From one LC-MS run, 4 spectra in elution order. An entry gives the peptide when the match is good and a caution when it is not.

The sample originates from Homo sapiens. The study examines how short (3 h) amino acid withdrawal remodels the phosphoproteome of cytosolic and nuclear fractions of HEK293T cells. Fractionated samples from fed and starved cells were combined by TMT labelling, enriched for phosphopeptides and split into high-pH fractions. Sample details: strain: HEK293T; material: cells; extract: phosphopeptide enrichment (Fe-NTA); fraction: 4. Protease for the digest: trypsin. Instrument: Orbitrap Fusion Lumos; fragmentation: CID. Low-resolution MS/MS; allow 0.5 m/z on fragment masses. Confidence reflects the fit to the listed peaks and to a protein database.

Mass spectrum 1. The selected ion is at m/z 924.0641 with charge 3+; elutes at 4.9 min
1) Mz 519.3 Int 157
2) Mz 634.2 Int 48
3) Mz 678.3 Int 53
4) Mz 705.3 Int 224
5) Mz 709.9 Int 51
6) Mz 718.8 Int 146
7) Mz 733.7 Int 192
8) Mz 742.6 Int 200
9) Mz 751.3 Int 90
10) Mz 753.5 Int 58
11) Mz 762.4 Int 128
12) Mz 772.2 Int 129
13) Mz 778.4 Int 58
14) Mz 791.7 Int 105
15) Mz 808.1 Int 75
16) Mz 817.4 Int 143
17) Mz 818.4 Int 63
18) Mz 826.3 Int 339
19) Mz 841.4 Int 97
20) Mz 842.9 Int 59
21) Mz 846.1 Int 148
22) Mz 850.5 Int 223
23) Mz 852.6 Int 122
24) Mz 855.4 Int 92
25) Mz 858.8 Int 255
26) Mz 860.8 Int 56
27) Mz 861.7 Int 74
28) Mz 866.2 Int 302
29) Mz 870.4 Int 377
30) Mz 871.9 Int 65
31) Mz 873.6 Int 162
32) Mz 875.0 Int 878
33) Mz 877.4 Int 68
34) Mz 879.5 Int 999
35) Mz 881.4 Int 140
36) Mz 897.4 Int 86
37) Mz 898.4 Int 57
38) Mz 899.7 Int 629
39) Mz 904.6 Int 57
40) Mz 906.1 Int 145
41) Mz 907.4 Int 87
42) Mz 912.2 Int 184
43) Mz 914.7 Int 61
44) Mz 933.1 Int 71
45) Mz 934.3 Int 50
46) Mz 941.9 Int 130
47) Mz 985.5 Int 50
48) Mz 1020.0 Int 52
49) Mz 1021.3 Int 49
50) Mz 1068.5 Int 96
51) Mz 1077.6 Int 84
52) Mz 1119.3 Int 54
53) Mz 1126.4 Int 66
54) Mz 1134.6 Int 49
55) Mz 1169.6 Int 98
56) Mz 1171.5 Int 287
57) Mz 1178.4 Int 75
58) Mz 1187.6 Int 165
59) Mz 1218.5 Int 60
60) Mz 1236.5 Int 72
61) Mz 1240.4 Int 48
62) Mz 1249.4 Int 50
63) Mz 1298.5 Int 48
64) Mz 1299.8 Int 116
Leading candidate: [+229.1629]-SPPASSAASADQHSQSGSSS[+79.9663]DNTER, 0.35; alternatively [+229.1629]-SPPASSAASADQHSQSGS[+79.9663]SSDNTER, 0.30; alternatively [+229.1629]-SPPASSAASADQHSQSGSS[+79.9663]SDNTER, 0.20; alternatively [+229.1629]-SPPASSAASADQHSQS[+79.9663]GSSSDNTER, 0.10
Localization is not certain.
Fragment ions for the first candidate:
1) Mz 519.3 Int 157 [y4]
2) Mz 634.2 Int 48 [y5]
3) Mz 678.3 Int 53 [n/a]
4) Mz 705.3 Int 224 [n/a]
5) Mz 709.9 Int 51 [n/a]
6) Mz 718.8 Int 146 [b13++]
7) Mz 733.7 Int 192 [n/a]
8) Mz 742.6 Int 200 [n/a]
9) Mz 751.3 Int 90 [y14-H3PO4++]
10) Mz 753.5 Int 58 [n/a]
11) Mz 762.4 Int 128 [b14++]
12) Mz 772.2 Int 129 [n/a]
13) Mz 778.4 Int 58 [n/a]
14) Mz 791.7 Int 105 [n/a]
15) Mz 808.1 Int 75 [n/a]
16) Mz 817.4 Int 143 [b15-H2O++]
17) Mz 818.4 Int 63 [n/a]
18) Mz 826.3 Int 339 [b15++]
19) Mz 841.4 Int 97 [n/a]
20) Mz 842.9 Int 59 [n/a]
21) Mz 846.1 Int 148 [n/a]
22) Mz 850.5 Int 223 [n/a]
23) Mz 852.6 Int 122 [n/a]
24) Mz 855.4 Int 92 [n/a]
25) Mz 858.8 Int 255 [n/a]
26) Mz 860.8 Int 56 [n/a]
27) Mz 861.7 Int 74 [n/a]
28) Mz 866.2 Int 302 [n/a]
29) Mz 870.4 Int 377 [b16++]
30) Mz 871.9 Int 65 [n/a]
31) Mz 873.6 Int 162 [n/a]
32) Mz 875.0 Int 878 [n/a]
33) Mz 877.4 Int 68 [y8-H3PO4]
34) Mz 879.5 Int 999 [n/a]
35) Mz 881.4 Int 140 [n/a]
36) Mz 897.4 Int 86 [n/a]
37) Mz 898.4 Int 57 [n/a]
38) Mz 899.7 Int 629 [n/a]
39) Mz 904.6 Int 57 [n/a]
40) Mz 906.1 Int 145 [n/a]
41) Mz 907.4 Int 87 [n/a]
42) Mz 912.2 Int 184 [n/a]
43) Mz 914.7 Int 61 [n/a]
44) Mz 933.1 Int 71 [n/a]
45) Mz 934.3 Int 50 [n/a]
46) Mz 941.9 Int 130 [b18++]
47) Mz 985.5 Int 50 [n/a]
48) Mz 1020.0 Int 52 [b20-H3PO4++]
49) Mz 1021.3 Int 49 [y10-H3PO4]
50) Mz 1068.5 Int 96 [n/a]
51) Mz 1077.6 Int 84 [b21-H3PO4++]
52) Mz 1119.3 Int 54 [y10]
53) Mz 1126.4 Int 66 [b21++]
54) Mz 1134.6 Int 49 [b22-H3PO4++]
55) Mz 1169.6 Int 98 [n/a]
56) Mz 1171.5 Int 287 [b11]
57) Mz 1178.4 Int 75 [y24-H3PO4++]
58) Mz 1187.6 Int 165 [n/a]
59) Mz 1218.5 Int 60 [n/a]
60) Mz 1236.5 Int 72 [y12-H3PO4]
61) Mz 1240.4 Int 48 [n/a]
62) Mz 1249.4 Int 50 [b24-H3PO4++]
63) Mz 1298.5 Int 48 [b24++]
64) Mz 1299.8 Int 116 [b12]

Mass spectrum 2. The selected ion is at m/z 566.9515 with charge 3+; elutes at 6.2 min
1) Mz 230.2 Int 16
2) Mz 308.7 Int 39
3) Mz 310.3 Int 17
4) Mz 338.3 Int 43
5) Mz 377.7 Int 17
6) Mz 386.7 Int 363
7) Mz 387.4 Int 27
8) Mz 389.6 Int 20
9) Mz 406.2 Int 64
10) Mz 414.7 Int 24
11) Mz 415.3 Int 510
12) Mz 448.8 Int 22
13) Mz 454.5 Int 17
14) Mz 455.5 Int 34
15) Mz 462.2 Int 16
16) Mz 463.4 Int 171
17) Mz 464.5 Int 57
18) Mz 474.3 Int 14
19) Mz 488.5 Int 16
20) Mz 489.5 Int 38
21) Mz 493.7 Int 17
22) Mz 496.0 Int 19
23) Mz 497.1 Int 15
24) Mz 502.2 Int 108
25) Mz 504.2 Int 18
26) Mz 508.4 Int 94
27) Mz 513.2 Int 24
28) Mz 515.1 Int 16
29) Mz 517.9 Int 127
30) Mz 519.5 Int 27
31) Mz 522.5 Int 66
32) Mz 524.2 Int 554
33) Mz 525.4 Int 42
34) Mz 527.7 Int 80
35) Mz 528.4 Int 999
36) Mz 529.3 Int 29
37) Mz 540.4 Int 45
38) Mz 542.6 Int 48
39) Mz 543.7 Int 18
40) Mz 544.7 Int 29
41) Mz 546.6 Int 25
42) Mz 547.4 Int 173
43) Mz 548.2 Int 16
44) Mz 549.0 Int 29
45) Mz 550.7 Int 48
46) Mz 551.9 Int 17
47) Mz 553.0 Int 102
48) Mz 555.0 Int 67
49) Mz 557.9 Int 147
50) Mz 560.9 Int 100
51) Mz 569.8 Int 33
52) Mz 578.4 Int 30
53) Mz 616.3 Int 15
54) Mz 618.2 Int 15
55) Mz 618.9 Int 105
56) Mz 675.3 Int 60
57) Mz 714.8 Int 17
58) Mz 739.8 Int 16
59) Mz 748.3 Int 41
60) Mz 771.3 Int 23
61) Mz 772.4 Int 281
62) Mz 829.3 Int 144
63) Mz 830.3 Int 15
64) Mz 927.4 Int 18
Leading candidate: [+229.1629]-RTEGSS[+79.9663]PPDSK[+229.1629], 0.75; alternatively [+229.1629]-RTEGS[+79.9663]SPPDSK[+229.1629], 0.20
Localization is not certain.
Fragment ions for the first candidate:
1) Mz 230.2 Int 16 [n/a]
2) Mz 308.7 Int 39 [b3++]
3) Mz 310.3 Int 17 [n/a]
4) Mz 338.3 Int 43 [y4++]
5) Mz 377.7 Int 17 [n/a]
6) Mz 386.7 Int 363 [y5++]
7) Mz 387.4 Int 27 [n/a]
8) Mz 389.6 Int 20 [n/a]
9) Mz 406.2 Int 64 [n/a]
10) Mz 414.7 Int 24 [n/a]
11) Mz 415.3 Int 510 [b6-H3PO4++]
12) Mz 448.8 Int 22 [n/a]
13) Mz 454.5 Int 17 [n/a]
14) Mz 455.5 Int 34 [n/a]
15) Mz 462.2 Int 16 [n/a]
16) Mz 463.4 Int 171 [y2]
17) Mz 464.5 Int 57 [y2 M+1]
18) Mz 474.3 Int 14 [n/a]
19) Mz 488.5 Int 16 [n/a]
20) Mz 489.5 Int 38 [n/a]
21) Mz 493.7 Int 17 [n/a]
22) Mz 496.0 Int 19 [n/a]
23) Mz 497.1 Int 15 [n/a]
24) Mz 502.2 Int 108 [n/a]
25) Mz 504.2 Int 18 [n/a]
26) Mz 508.4 Int 94 [n/a]
27) Mz 513.2 Int 24 [n/a]
28) Mz 515.1 Int 16 [n/a]
29) Mz 517.9 Int 127 [n/a]
30) Mz 519.5 Int 27 [n/a]
31) Mz 522.5 Int 66 [n/a]
32) Mz 524.2 Int 554 [n/a]
33) Mz 525.4 Int 42 [n/a]
34) Mz 527.7 Int 80 [n/a]
35) Mz 528.4 Int 999 [n/a]
36) Mz 529.3 Int 29 [n/a]
37) Mz 540.4 Int 45 [n/a]
38) Mz 542.6 Int 48 [y8++]
39) Mz 543.7 Int 18 [n/a]
40) Mz 544.7 Int 29 [n/a]
41) Mz 546.6 Int 25 [n/a]
42) Mz 547.4 Int 173 [n/a]
43) Mz 548.2 Int 16 [n/a]
44) Mz 549.0 Int 29 [n/a]
45) Mz 550.7 Int 48 [n/a]
46) Mz 551.9 Int 17 [n/a]
47) Mz 553.0 Int 102 [n/a]
48) Mz 555.0 Int 67 [n/a]
49) Mz 557.9 Int 147 [y9-H3PO4++]
50) Mz 560.9 Int 100 [n/a]
51) Mz 569.8 Int 33 [b9-H3PO4++]
52) Mz 578.4 Int 30 [y3]
53) Mz 616.3 Int 15 [n/a]
54) Mz 618.2 Int 15 [n/a]
55) Mz 618.9 Int 105 [b9++]
56) Mz 675.3 Int 60 [y4]
57) Mz 714.8 Int 17 [n/a]
58) Mz 739.8 Int 16 [n/a]
59) Mz 748.3 Int 41 [n/a]
60) Mz 771.3 Int 23 [n/a]
61) Mz 772.4 Int 281 [y5]
62) Mz 829.3 Int 144 [n/a]
63) Mz 830.3 Int 15 [n/a]
64) Mz 927.4 Int 18 [n/a]

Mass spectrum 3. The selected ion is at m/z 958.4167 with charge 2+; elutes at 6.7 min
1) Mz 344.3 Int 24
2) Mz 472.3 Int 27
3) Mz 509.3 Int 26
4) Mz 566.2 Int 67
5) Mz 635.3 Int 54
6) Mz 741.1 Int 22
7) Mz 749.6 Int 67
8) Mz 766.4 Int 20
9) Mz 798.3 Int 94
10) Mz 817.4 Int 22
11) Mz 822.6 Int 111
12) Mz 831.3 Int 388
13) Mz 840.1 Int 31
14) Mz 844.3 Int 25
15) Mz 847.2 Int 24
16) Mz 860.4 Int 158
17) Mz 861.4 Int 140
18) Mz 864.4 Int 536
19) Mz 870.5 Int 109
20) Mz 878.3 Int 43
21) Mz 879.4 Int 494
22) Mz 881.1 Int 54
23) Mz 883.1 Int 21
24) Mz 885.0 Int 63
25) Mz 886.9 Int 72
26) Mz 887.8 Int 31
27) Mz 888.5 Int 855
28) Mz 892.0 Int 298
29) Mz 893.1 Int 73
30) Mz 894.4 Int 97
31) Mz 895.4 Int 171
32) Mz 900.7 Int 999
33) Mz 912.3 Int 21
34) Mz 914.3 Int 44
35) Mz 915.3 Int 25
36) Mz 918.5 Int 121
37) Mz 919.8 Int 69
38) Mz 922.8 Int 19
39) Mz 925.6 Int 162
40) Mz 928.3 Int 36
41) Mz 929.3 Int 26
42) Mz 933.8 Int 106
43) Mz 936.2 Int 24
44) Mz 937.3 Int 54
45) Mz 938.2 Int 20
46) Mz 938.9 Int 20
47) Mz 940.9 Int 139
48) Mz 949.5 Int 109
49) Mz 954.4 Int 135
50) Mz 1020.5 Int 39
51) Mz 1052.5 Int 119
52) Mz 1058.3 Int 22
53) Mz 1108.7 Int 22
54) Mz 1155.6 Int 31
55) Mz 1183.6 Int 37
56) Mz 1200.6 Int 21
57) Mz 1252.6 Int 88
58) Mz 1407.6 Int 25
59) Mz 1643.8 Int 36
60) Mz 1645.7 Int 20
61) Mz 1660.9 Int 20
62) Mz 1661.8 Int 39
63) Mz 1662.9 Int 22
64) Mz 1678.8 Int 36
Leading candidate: [+229.1629]-NQGGYDRYS[+79.9663]GGNYR, 0.99
Fragment ions:
1) Mz 344.3 Int 24 [b1]
2) Mz 472.3 Int 27 [b2]
3) Mz 509.3 Int 26 [y4]
4) Mz 566.2 Int 67 [y5]
5) Mz 635.3 Int 54 [y6-H3PO4]
6) Mz 741.1 Int 22 [b12-H3PO4++]
7) Mz 749.6 Int 67 [b5]
8) Mz 766.4 Int 20 [n/a]
9) Mz 798.3 Int 94 [y7-H3PO4]
10) Mz 817.4 Int 22 [n/a]
11) Mz 822.6 Int 111 [b13-H3PO4++]
12) Mz 831.3 Int 388 [n/a]
13) Mz 840.1 Int 31 [n/a]
14) Mz 844.3 Int 25 [n/a]
15) Mz 847.2 Int 24 [b6-NH3]
16) Mz 860.4 Int 158 [n/a]
17) Mz 861.4 Int 140 [n/a]
18) Mz 864.4 Int 536 [b6]
19) Mz 870.5 Int 109 [n/a]
20) Mz 878.3 Int 43 [y7-H2O]
21) Mz 879.4 Int 494 [y7-NH3]
22) Mz 881.1 Int 54 [n/a]
23) Mz 883.1 Int 21 [n/a]
24) Mz 885.0 Int 63 [n/a]
25) Mz 886.9 Int 72 [n/a]
26) Mz 887.8 Int 31 [n/a]
27) Mz 888.5 Int 855 [n/a]
28) Mz 892.0 Int 298 [n/a]
29) Mz 893.1 Int 73 [n/a]
30) Mz 894.4 Int 97 [n/a]
31) Mz 895.4 Int 171 [n/a]
32) Mz 900.7 Int 999 [n/a]
33) Mz 912.3 Int 21 [n/a]
34) Mz 914.3 Int 44 [n/a]
35) Mz 915.3 Int 25 [n/a]
36) Mz 918.5 Int 121 [n/a]
37) Mz 919.8 Int 69 [n/a]
38) Mz 922.8 Int 19 [n/a]
39) Mz 925.6 Int 162 [n/a]
40) Mz 928.3 Int 36 [n/a]
41) Mz 929.3 Int 26 [n/a]
42) Mz 933.8 Int 106 [n/a]
43) Mz 936.2 Int 24 [n/a]
44) Mz 937.3 Int 54 [n/a]
45) Mz 938.2 Int 20 [n/a]
46) Mz 938.9 Int 20 [n/a]
47) Mz 940.9 Int 139 [n/a]
48) Mz 949.5 Int 109 [prec-H2O++]
49) Mz 954.4 Int 135 [y8-H3PO4]
50) Mz 1020.5 Int 39 [b7]
51) Mz 1052.5 Int 119 [y8]
52) Mz 1058.3 Int 22 [n/a]
53) Mz 1108.7 Int 22 [n/a]
54) Mz 1155.6 Int 31 [a8]
55) Mz 1183.6 Int 37 [b8]
56) Mz 1200.6 Int 21 [n/a]
57) Mz 1252.6 Int 88 [b9-H3PO4]
58) Mz 1407.6 Int 25 [b10]
59) Mz 1643.8 Int 36 [b13-H3PO4]
60) Mz 1645.7 Int 20 [n/a]
61) Mz 1660.9 Int 20 [n/a]
62) Mz 1661.8 Int 39 [n/a]
63) Mz 1662.9 Int 22 [n/a]
64) Mz 1678.8 Int 36 [n/a]

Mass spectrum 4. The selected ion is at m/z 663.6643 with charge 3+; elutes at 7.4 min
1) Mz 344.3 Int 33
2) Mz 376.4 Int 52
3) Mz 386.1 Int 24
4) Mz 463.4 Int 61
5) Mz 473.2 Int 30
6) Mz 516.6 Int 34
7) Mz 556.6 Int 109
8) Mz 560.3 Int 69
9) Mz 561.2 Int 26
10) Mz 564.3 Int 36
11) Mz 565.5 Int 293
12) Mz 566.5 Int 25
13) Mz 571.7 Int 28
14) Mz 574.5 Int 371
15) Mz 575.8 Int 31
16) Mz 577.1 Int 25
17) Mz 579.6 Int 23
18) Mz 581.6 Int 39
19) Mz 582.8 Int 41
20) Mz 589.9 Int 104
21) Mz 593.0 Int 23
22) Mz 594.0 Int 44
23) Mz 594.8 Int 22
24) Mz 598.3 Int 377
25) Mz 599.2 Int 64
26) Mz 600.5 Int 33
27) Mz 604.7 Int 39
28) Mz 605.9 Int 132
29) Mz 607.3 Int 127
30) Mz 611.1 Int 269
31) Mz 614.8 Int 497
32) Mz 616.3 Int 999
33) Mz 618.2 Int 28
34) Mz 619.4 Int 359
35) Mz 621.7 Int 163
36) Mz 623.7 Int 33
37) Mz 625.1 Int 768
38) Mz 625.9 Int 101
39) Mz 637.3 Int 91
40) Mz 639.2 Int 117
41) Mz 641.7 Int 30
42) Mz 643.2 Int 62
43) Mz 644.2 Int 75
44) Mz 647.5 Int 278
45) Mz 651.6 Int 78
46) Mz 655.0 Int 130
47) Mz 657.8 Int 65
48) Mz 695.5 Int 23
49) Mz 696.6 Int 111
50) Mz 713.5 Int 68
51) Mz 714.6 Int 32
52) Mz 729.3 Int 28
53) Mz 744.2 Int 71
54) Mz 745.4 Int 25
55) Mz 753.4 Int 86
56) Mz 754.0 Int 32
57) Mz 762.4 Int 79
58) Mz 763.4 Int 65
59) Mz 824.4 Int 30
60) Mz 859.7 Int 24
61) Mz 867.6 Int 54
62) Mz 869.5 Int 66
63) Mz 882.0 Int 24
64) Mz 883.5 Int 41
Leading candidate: [+229.1629]-RPDDRYDTPT[+79.9663]SK[+229.1629], 0.50; alternatively [+229.1629]-RPDDRYDT[+79.9663]PTSK[+229.1629], 0.40; alternatively [+229.1629]-RPDDRYDTPTS[+79.9663]K[+229.1629], 0.10
Localization is not certain.
Fragment ions for the first candidate:
1) Mz 344.3 Int 33 [n/a]
2) Mz 376.4 Int 52 [n/a]
3) Mz 386.1 Int 24 [n/a]
4) Mz 463.4 Int 61 [y2]
5) Mz 473.2 Int 30 [n/a]
6) Mz 516.6 Int 34 [n/a]
7) Mz 556.6 Int 109 [n/a]
8) Mz 560.3 Int 69 [n/a]
9) Mz 561.2 Int 26 [n/a]
10) Mz 564.3 Int 36 [n/a]
11) Mz 565.5 Int 293 [b7-H2O++]
12) Mz 566.5 Int 25 [n/a]
13) Mz 571.7 Int 28 [n/a]
14) Mz 574.5 Int 371 [b7++]
15) Mz 575.8 Int 31 [n/a]
16) Mz 577.1 Int 25 [n/a]
17) Mz 579.6 Int 23 [n/a]
18) Mz 581.6 Int 39 [n/a]
19) Mz 582.8 Int 41 [n/a]
20) Mz 589.9 Int 104 [y8-H3PO4++]
21) Mz 593.0 Int 23 [n/a]
22) Mz 594.0 Int 44 [n/a]
23) Mz 594.8 Int 22 [n/a]
24) Mz 598.3 Int 377 [b3]
25) Mz 599.2 Int 64 [b3 M+1]
26) Mz 600.5 Int 33 [n/a]
27) Mz 604.7 Int 39 [n/a]
28) Mz 605.9 Int 132 [n/a]
29) Mz 607.3 Int 127 [n/a]
30) Mz 611.1 Int 269 [n/a]
31) Mz 614.8 Int 497 [n/a]
32) Mz 616.3 Int 999 [n/a]
33) Mz 618.2 Int 28 [n/a]
34) Mz 619.4 Int 359 [n/a]
35) Mz 621.7 Int 163 [n/a]
36) Mz 623.7 Int 33 [n/a]
37) Mz 625.1 Int 768 [b8++]
38) Mz 625.9 Int 101 [n/a]
39) Mz 637.3 Int 91 [n/a]
40) Mz 639.2 Int 117 [y8++]
41) Mz 641.7 Int 30 [n/a]
42) Mz 643.2 Int 62 [n/a]
43) Mz 644.2 Int 75 [n/a]
44) Mz 647.5 Int 278 [y9-H3PO4++]
45) Mz 651.6 Int 78 [n/a]
46) Mz 655.0 Int 130 [n/a]
47) Mz 657.8 Int 65 [n/a]
48) Mz 695.5 Int 23 [n/a]
49) Mz 696.6 Int 111 [y9++]
50) Mz 713.5 Int 68 [b4]
51) Mz 714.6 Int 32 [b4 M+1]
52) Mz 729.3 Int 28 [n/a]
53) Mz 744.2 Int 71 [n/a]
54) Mz 745.4 Int 25 [n/a]
55) Mz 753.4 Int 86 [y11-H3PO4++]
56) Mz 754.0 Int 32 [n/a]
57) Mz 762.4 Int 79 [n/a]
58) Mz 763.4 Int 65 [n/a]
59) Mz 824.4 Int 30 [n/a]
60) Mz 859.7 Int 24 [n/a]
61) Mz 867.6 Int 54 [n/a]
62) Mz 869.5 Int 66 [b5]
63) Mz 882.0 Int 24 [n/a]
64) Mz 883.5 Int 41 [n/a]